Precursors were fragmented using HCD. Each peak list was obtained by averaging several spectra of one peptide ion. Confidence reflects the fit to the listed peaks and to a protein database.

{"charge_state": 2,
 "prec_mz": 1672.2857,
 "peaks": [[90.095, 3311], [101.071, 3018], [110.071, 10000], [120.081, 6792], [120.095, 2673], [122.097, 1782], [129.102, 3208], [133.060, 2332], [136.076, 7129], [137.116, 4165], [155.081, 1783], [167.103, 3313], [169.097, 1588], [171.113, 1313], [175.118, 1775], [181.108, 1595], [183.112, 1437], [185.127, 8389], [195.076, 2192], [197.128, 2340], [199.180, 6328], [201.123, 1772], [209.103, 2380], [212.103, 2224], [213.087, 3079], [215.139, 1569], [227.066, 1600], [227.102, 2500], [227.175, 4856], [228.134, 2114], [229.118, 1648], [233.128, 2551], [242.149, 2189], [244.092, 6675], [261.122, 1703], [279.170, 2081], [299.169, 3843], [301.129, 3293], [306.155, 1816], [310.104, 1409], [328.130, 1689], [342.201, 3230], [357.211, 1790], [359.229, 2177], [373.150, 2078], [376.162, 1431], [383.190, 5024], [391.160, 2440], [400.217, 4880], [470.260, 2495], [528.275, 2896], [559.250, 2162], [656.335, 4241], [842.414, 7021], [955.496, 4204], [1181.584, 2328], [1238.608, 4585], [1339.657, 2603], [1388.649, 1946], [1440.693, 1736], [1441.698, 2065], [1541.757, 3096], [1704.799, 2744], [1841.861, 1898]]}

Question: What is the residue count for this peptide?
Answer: Residue count: 29.

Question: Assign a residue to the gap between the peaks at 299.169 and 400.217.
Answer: That is a gap of 101.048, so it matches threonine (T) (residue mass 101.048).

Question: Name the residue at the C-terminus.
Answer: Arginine, symbol R.

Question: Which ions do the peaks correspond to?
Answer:
- 185.127: y1
- 242.149: y2
- 299.169: y3
- 400.217: y4
- 528.275: y5
- 656.335: y6
- 842.414: y7
- 955.496: y8
- 1181.584: y10
- 1238.608: y11
- 1339.657: y12
- 1440.693: y13
- 1541.757: y14
- 1704.799: y15
- 1841.861: y16
- 227.175: b2
- 342.201: b3
- 470.260: b4
- 383.190: y4-NH3
- 199.180: a2
- 155.081: GP internal
- 181.108: AH-CO internal
- 201.123: LD-CO internal
- 209.103: AH internal
- 212.103: NP internal
- 213.087: PD internal
- 227.102: PE internal
- 229.118: LD internal
- 233.128: PY-CO internal
- 244.092: DQ internal
- 261.122: PY internal
- 301.129: HY internal
- 376.162: FNN internal
- 391.160: DQF internal
- 101.071: Imm-Q
- 110.071: Imm-H
- 120.081: Imm-F
- 136.076: Imm-Y
- 1441.698: y13 isotope

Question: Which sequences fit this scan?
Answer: LLDQFNNPDNPYAHYTTTGPEIWQQTGGR[Label:13C(6)15N(4)]
Certainty: 99%

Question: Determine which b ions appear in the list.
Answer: b2, b3 and b4.

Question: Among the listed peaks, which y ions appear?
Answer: y1, y2, y3, y4, y5, y6, y7, y8, y10, y11, y12, y13, y14, y15 and y16.

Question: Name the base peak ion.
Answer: The peak at m/z 110.071 comes from Imm-H, that is, the immonium ion of histidine.

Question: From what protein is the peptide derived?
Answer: Cysteine synthase B (cysM, P16703), residues 137 to 165.